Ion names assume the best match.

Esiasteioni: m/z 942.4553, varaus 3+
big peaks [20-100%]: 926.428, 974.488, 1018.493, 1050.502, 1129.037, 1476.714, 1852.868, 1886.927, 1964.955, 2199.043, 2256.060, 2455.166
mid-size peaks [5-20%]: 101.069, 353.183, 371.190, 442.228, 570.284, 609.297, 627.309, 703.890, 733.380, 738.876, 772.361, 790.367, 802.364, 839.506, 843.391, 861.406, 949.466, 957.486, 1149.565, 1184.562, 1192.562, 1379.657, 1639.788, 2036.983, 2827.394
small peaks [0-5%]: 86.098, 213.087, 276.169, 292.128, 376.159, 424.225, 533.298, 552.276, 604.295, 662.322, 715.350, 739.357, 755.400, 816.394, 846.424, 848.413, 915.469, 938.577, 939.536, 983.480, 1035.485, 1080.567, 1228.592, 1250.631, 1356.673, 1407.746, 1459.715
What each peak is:
- imm L/I, 86.098
- internal PD, 213.087
- y2, 276.169
- internal GYA, 292.128
- b3-H2O, 353.183
- b3, 371.190
- b4-H2O, 424.225
- b4, 442.228
- y4, 533.298
- b5-H2O, 552.276
- b5, 570.284
- b6-H2O, 609.297
- b6, 627.309
- y6, 733.380
- b7-H2O, 772.361
- b7, 790.367
- b8-H2O, 843.391
- y7, 848.413
- b8, 861.406
- y16^2, 926.428
- y8, 949.466
- b9, 974.488
- y18^2, 1018.493
- y9, 1050.502
- y10, 1149.565
- y21^2, 1192.562
- y11, 1250.631
- y12, 1379.657
- y13-NH3, 1459.715
- y13, 1476.714
- y14, 1639.788
- y17, 1964.955
- y19, 2199.043
- y20, 2256.060
- y22, 2455.166
Assignment: ELQAQGYALPDYPETVTTDAEKETR
How sure: 99%
Modifications: none
Precursor mass error: +1.3 ppm
Cleavages seen: 18 of 24
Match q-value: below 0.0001
Order not fixed by the main ion series: E1-Q3, P10-D11, A20-E21, K22-E23, T24-R25

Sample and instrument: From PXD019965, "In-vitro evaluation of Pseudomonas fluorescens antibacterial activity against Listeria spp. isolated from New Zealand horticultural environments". Source organism: Pseudomonas fluorescens. Experimental condition: material: cells; medium: BHI broth; time: 24 h growth; extract: whole-cell lysate, tryptic digest. The protease used was trypsin. Mass spectrometer used: TripleTOF 6600.